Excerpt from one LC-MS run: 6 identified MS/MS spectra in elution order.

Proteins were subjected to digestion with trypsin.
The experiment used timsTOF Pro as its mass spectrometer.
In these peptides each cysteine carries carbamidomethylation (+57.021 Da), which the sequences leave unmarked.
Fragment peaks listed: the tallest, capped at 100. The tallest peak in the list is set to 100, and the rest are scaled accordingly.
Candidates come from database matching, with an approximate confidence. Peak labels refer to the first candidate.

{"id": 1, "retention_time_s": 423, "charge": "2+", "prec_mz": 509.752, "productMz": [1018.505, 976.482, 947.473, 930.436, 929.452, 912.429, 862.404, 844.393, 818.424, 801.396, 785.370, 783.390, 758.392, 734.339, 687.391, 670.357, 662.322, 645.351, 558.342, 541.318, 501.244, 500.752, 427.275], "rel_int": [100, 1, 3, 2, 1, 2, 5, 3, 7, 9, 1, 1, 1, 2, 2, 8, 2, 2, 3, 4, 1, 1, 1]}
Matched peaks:
558.342: y4
687.391: y5
818.424: y6
947.473: y7
844.393: b7
427.275: y3-NH3
541.318: y4-NH3
670.357: y5-NH3
801.396: y6-NH3
929.452: y7-H2O
930.436: y7-NH3
500.752: parent-H2O^2
501.244: parent-NH3^2
1018.505: parent
Matches:
  AEMENLRR	confident, 99%
Intensity explained: 90%

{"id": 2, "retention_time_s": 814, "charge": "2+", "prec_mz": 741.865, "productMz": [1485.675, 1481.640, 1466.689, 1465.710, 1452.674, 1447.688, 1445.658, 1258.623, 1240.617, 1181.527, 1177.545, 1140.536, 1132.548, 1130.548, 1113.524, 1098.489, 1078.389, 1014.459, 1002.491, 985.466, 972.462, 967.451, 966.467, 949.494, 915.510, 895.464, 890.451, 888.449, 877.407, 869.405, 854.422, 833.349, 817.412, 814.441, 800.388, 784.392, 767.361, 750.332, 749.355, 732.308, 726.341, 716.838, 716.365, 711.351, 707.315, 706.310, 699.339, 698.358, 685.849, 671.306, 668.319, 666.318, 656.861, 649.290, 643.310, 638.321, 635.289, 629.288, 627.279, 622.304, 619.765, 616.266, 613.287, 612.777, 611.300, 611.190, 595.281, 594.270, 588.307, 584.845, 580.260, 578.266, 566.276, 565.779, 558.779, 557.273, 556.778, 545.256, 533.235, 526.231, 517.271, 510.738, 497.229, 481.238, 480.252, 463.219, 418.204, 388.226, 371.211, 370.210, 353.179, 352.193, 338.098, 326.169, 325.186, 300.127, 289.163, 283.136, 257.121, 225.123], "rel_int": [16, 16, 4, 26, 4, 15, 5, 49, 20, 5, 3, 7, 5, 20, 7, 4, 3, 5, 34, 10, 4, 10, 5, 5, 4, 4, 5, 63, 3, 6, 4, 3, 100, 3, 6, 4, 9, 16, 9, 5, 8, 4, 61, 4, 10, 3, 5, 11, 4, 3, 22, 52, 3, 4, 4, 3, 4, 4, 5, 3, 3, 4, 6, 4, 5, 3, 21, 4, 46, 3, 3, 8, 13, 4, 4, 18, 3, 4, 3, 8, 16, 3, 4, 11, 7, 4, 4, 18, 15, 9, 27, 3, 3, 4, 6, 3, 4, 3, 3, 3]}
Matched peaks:
289.163: y2
388.226: y3
517.271: y4
588.307: y5
716.365: y6
817.412: y7
888.449: y8
1002.491: y9
1130.548: y10
565.779: y10^2
225.123: b2
353.179: b3
481.238: b4
595.281: b5
666.318: b6
767.361: b7
966.467: b9
698.358: y6-H2O
699.339: y6-NH3
800.388: y7-NH3
985.466: y9-NH3
1113.524: y10-NH3
556.778: y10-H2O^2
649.290: b6-NH3
749.355: b7-H2O
750.332: b7-NH3
877.407: b8-H2O
1177.545: b11-NH3
325.186: a3
638.321: a6
257.121: internal-QQ
Matches:
  (-17.03)-QLQQNATQAEVNR	confident, 99%
Intensity explained: 55%

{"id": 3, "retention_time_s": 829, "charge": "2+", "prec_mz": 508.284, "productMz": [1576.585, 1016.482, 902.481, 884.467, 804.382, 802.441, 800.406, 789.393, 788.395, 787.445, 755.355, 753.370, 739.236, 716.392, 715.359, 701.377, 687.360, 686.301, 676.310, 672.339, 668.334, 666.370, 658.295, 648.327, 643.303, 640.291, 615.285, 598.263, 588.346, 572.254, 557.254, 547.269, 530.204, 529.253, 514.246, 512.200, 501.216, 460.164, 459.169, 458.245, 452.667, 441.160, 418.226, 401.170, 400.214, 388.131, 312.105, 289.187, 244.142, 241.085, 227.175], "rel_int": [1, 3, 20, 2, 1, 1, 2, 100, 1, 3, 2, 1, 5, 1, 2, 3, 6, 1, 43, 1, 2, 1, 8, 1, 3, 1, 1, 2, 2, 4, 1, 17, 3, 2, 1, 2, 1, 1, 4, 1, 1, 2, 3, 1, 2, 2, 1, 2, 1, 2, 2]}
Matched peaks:
289.187: y3
418.226: y4
547.269: y5
676.310: y6
789.393: y7
902.481: y8
227.175: b2
400.214: y4-H2O
529.253: y5-H2O
658.295: y6-H2O
884.467: y8-H2O
388.131: internal-EEE
459.169: internal-EEEA
501.216: internal-IEEE
Matches:
  LLIEEEAAK	confident, 99%
Intensity explained: 75%

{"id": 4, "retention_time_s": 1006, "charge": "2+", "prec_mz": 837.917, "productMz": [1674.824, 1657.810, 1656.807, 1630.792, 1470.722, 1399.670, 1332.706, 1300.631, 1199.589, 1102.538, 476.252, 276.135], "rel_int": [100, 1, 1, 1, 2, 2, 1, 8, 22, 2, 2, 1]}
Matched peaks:
1102.538: y9
1199.589: y10
1300.631: y11
1470.722: y13
276.135: b3
476.252: b5
1674.824: parent
Matches:
  GFAVTPPELTKDDER	probable, 90%
Intensity explained: 95%

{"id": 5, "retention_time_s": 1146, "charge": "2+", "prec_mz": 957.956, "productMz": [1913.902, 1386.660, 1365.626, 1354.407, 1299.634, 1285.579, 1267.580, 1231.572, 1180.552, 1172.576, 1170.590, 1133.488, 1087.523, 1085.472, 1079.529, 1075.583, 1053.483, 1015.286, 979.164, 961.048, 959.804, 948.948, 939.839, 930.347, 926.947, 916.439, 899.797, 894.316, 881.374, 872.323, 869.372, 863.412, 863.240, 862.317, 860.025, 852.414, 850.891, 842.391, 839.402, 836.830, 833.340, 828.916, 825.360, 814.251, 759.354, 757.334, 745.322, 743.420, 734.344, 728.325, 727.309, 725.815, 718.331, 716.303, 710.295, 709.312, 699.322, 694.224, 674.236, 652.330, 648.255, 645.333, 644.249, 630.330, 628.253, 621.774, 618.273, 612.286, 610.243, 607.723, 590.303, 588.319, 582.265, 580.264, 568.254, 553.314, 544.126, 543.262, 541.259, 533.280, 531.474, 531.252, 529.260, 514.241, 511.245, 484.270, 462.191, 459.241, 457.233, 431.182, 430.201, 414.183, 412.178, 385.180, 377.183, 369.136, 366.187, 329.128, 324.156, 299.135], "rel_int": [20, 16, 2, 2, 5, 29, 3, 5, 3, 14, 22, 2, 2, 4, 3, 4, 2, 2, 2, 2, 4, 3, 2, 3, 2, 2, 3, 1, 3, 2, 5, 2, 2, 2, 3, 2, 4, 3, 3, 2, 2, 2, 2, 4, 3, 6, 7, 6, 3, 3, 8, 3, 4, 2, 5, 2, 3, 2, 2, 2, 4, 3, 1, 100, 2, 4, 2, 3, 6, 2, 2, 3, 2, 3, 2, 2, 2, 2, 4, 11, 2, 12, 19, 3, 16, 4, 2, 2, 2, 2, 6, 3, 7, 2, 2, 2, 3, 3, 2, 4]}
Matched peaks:
533.280: y5
630.330: y6
743.420: y7
1170.590: y11
1299.634: y12
1386.660: y13
430.201: b4
529.260: b5
745.322: b7
842.391: b8
1285.579: b12
412.178: b4-H2O
511.245: b5-H2O
825.360: b8-NH3
1267.580: b12-H2O
1365.626: b13-NH3
948.948: parent-H2O^2
541.259: internal-PDSQI
Matches:
  DVNTVSEPDSQIPPGFRG	probable, 90%
Intensity explained: 50%

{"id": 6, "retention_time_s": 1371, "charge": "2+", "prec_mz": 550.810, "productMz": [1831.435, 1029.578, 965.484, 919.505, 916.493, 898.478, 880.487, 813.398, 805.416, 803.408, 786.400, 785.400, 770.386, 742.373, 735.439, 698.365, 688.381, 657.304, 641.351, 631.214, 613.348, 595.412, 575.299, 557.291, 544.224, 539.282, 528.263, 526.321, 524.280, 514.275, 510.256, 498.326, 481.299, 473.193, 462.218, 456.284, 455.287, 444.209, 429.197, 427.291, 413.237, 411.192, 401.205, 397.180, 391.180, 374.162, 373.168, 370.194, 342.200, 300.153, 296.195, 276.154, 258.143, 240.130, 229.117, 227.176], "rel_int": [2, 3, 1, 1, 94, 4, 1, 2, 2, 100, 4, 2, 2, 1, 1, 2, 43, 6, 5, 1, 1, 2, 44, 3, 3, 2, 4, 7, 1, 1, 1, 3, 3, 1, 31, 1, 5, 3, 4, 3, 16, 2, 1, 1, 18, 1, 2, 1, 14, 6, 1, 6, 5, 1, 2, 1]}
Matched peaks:
276.154: y2
391.180: y3
462.218: y4
575.299: y5
688.381: y6
803.408: y7
916.493: y8
1029.578: y9
413.237: b4
526.321: b5
258.143: y2-H2O
373.168: y3-H2O
444.209: y4-H2O
557.291: y5-H2O
785.400: y7-H2O
898.478: y8-H2O
498.326: a5
227.176: internal-LL
229.117: internal-LD
300.153: internal-LAD
342.200: internal-LLD
429.197: internal-LADE
455.287: internal-LLDI
Matches:
  ALLDILADEK	confident, 99%
Intensity explained: 86%